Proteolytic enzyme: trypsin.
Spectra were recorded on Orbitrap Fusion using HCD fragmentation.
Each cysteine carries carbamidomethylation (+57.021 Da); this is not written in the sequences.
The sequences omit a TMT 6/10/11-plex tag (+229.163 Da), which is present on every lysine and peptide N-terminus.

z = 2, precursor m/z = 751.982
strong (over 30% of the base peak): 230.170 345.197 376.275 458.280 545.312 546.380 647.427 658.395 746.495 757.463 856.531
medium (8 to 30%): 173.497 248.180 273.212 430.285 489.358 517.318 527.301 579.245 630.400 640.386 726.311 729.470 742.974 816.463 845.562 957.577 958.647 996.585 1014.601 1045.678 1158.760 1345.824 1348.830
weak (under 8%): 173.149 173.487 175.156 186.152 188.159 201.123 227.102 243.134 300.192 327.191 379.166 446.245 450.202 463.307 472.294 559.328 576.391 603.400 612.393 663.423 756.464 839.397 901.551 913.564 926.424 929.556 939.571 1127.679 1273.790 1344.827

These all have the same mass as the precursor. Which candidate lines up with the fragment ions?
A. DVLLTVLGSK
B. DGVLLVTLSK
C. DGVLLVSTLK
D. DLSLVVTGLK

The answer is D, DLSLVVTGLK. In terms of matched b and y ions, the counts are 5 for A, 6 for B, 7 for C and 18 for D.

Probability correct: 99%
Fragment annotation: 376.275 is y(1) | 489.358 is y(2) | 546.380 is y(3) | 647.427 is y(4) | 746.495 is y(5) | 845.562 is y(6) | 958.647 is y(7) | 1045.678 is y(8) | 1158.760 is y(9) | 345.197 is b(1) | 458.280 is b(2) | 545.312 is b(3) | 658.395 is b(4) | 757.463 is b(5) | 856.531 is b(6) | 957.577 is b(7) | 1014.601 is b(8) | 1127.679 is b(9) | 630.400 is y(4)-NH3 | 729.470 is y(5)-NH3 | 527.301 is b(3)-H2O | 640.386 is b(4)-H2O | 939.571 is b(7)-H2O | 996.585 is b(8)-H2O | 430.285 is a(2) | 517.318 is a(3) | 742.974 is p-H2O²⁺ | 201.123 is LS internal | 300.192 is SLV internal | 230.170 is cleaved tag